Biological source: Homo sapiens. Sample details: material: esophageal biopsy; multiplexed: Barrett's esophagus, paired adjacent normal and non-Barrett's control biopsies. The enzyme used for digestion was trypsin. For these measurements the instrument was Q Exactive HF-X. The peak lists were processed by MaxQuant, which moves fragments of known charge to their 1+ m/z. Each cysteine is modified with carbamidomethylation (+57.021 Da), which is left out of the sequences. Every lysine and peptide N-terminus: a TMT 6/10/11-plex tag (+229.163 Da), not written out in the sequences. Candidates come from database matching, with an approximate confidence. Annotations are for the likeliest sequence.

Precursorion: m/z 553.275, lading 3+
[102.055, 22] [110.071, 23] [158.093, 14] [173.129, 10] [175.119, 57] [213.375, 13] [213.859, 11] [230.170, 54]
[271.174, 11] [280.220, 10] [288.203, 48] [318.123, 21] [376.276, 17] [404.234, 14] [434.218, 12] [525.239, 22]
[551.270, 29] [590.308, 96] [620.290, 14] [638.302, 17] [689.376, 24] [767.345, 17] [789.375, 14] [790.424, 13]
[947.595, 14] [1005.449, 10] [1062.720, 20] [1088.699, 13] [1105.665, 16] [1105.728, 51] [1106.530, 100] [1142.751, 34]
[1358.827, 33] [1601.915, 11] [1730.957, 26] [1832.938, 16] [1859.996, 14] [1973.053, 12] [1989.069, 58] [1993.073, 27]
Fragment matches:
- y1, 175.12
- y3, 434.22
- y5, 590.31
- y6, 689.38
- y7, 790.42
- b2, 404.23
- b3, 551.27
- b4, 638.30
- b5, 767.35
- y1-NH3, 158.09
- y2-NH3, 318.12
- b4-H2O, 620.29
- imm E, 102.06
- cleaved tag, 230.17
Peptide matches:
1. SSM[Oxidation]SETTVGVVCR (0.99)
PTMs: oxidation on M3
Molecular formula: C63[13C]4H117N18[15N]O25S2
Calculated mass: 1656.8014 Da
Matched intensity: 39%
Backbone bonds with an ion: 9 of 12
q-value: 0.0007
Protein match: Scavenger receptor cysteine-rich type 1 protein M130 (CD163, Q86VB7)
Protein positions: 853-865
Neutral mass: 1656.803 Da